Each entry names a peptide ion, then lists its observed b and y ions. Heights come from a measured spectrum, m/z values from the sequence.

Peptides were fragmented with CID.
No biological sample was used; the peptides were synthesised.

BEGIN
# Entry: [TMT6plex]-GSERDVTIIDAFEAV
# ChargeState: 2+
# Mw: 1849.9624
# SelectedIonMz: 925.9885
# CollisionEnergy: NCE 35
• 465.234 ... 1% "y4"
• 487.759 ... 3% "b7++"
• 503.266 ... 2% "b3"
• 544.301 ... 6% "b8++"
• 600.843 ... 7% "b9++"
• 658.356 ... 73% "b10++"
• 659.367 ... 38% "b4"
• 693.875 ... 33% "b11++"
• 767.409 ... 34% "b12++"
• 774.394 ... 10% "b5"
• 831.930 ... 100% "b13++"
• 867.449 ... 70% "b14++"
• 873.463 ... 3% "b6"
• 877.467 ... 3% "y8"
• 974.510 ... 3% "b7"
• 1087.594 ... 7% "b8"
• 1200.679 ... 8% "b9"
• 1315.706 ... 6% "b10"
• 1348.711 ... 1% "y12"
• 1386.743 ... 5% "b11"
• 1533.811 ... 3% "b12"
END

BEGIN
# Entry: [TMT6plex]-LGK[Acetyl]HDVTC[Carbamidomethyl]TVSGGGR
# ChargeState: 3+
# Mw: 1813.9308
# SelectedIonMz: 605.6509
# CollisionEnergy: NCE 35
• 343.254 ... 2% "b1"
• 346.183 ... 8% "y4"
• 354.224 ... 14% "b4++"
• 400.276 ... 1% "b2"
• 411.737 ... 100% "b5++"
• 433.215 ... 26% "y5"
• 447.709 ... 34% "y9++"
• 461.271 ... 61% "b6++"
• 497.243 ... 3% "y10++"
• 511.795 ... 23% "b7++"
• 532.284 ... 21% "y6"
• 554.756 ... 2% "y11++"
• 570.381 ... 21% "b3"
• 591.811 ... 12% "b8++"
• 623.286 ... 5% "y12++"
• 633.331 ... 45% "y7"
• 642.334 ... 6% "b9++"
• 691.869 ... 6% "b10++"
• 707.440 ... 12% "b4"
• 708.338 ... 4% "y13++"
• 735.385 ... 7% "b11++"
• 736.849 ... 4% "y14++"
• 763.895 ... 2% "b12++"
• 792.406 ... 3% "b13++"
• 793.362 ... 31% "y8"
• 820.917 ... 3% "b14++"
• 822.467 ... 4% "b5"
• 894.410 ... 40% "y9"
• 921.536 ... 3% "b6"
• 993.478 ... 12% "y10"
• 1022.583 ... 2% "b7"
• 1108.505 ... 6% "y11"
END

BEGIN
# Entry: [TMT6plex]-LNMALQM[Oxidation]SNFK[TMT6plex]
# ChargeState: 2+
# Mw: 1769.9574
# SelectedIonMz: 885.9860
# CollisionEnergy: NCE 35
• 343.254 ... 33% "b1"
• 376.276 ... 67% "y1"
• 457.297 ... 33% "b2"
• 588.338 ... 67% "b3"
• 637.387 ... 33% "y3"
• 659.375 ... 67% "b4"
• 724.419 ... 67% "y4"
• 772.459 ... 100% "b5"
• 871.455 ... 67% "y5"
• 900.517 ... 33% "b6"
• 999.513 ... 33% "y6"
• 1112.597 ... 33% "y7"
• 1183.634 ... 33% "y8"
• 1395.696 ... 33% "b10"
• 1428.718 ... 33% "y10"
END

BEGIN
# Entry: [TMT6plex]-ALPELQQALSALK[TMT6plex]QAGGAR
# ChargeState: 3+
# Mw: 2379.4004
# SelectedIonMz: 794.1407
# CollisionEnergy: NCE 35
• 301.207 ... 14% "b1"
• 303.178 ... 1% "y3"
• 360.199 ... 3% "y4"
• 414.291 ... 23% "b2"
• 431.236 ... 4% "y5"
• 458.780 ... 2% "y7++"
• 515.322 ... 2% "y8++"
• 550.841 ... 2% "y9++"
• 559.295 ... 5% "y6"
• 594.357 ... 7% "y10++"
• 640.387 ... 27% "b4"
• 650.899 ... 4% "y11++"
• 686.417 ... 6% "y12++"
• 750.446 ... 7% "y13++"
• 753.471 ... 13% "b5"
• 814.476 ... 5% "y14++"
• 871.018 ... 22% "y15++"
• 881.529 ... 9% "b6"
• 911.564 ... 10% "b13++"
• 916.553 ... 7% "y7"
• 935.539 ... 3% "y16++"
• 975.593 ... 14% "b14++"
• 984.065 ... 100% "y17++"
• 1009.588 ... 3% "b7"
• 1011.112 ... 5% "b15++"
• 1029.637 ... 7% "y8"
• 1039.622 ... 4% "b16++"
• 1040.607 ... 27% "y18++"
• 1068.133 ... 3% "b17++"
• 1080.625 ... 5% "b8"
• 1100.674 ... 7% "y9"
• 1103.652 ... 15% "b18++"
• 1187.706 ... 14% "y10"
• 1193.709 ... 3% "b9"
• 1300.790 ... 6% "y11"
• 1371.827 ... 4% "y12"
• 1464.862 ... 1% "b12"
• 1499.885 ... 2% "y13"
END

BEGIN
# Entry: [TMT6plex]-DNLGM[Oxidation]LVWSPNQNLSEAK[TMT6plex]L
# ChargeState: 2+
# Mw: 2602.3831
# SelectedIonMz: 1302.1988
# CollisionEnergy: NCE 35
• 459.240 ... 4% "b2"
• 489.360 ... 6% "y2"
• 560.397 ... 12% "y3"
• 572.324 ... 11% "b3"
• 629.346 ... 16% "b4"
• 671.880 ... 1% "y10++"
• 689.440 ... 5% "y4"
• 776.472 ... 24% "y5"
• 808.436 ... 2% "y12++"
• 889.556 ... 32% "y6"
• 988.030 ... 2% "y15++"
• 988.534 ... 45% "b7"
• 1003.599 ... 16% "y7"
• 1073.082 ... 10% "y17++"
• 1130.104 ... 6% "y18++"
• 1131.657 ... 7% "y8"
• 1174.613 ... 29% "b8"
• 1236.651 ... 13% "b18++"
• 1245.700 ... 11% "y9"
• 1261.645 ... 43% "b9"
• 1342.753 ... 100% "y10"
• 1358.698 ... 2% "b10"
• 1429.785 ... 98% "y11"
• 1472.740 ... 2% "b11"
• 1600.799 ... 6% "b12"
• 1615.864 ... 77% "y12"
• 1714.932 ... 23% "y13"
• 1828.017 ... 12% "y14"
• 1914.958 ... 1% "b15"
END

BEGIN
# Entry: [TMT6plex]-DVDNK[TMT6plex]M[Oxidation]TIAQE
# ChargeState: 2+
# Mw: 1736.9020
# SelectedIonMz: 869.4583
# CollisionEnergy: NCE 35
• 276.119 ... 2% "y2"
• 345.197 ... 13% "b1"
• 347.156 ... 1% "y3"
• 444.266 ... 7% "b2"
• 515.800 ... 8% "b5++"
• 559.292 ... 84% "b3"
• 561.288 ... 3% "y5"
• 589.318 ... 3% "b6++"
• 590.316 ... 2% "y8++"
• 639.842 ... 20% "b7++"
• 673.335 ... 8% "b4"
• 696.384 ... 53% "b8++"
• 697.363 ... 5% "y10++"
• 708.323 ... 4% "y6"
• 731.902 ... 54% "b9++"
• 795.932 ... 100% "b10++"
• 1030.593 ... 6% "b5"
• 1065.581 ... 4% "y7"
• 1177.629 ... 3% "b6"
• 1179.624 ... 49% "y8"
• 1278.676 ... 3% "b7"
• 1294.651 ... 5% "y9"
• 1391.760 ... 2% "b8"
• 1393.719 ... 9% "y10"
• 1462.798 ... 2% "b9"
END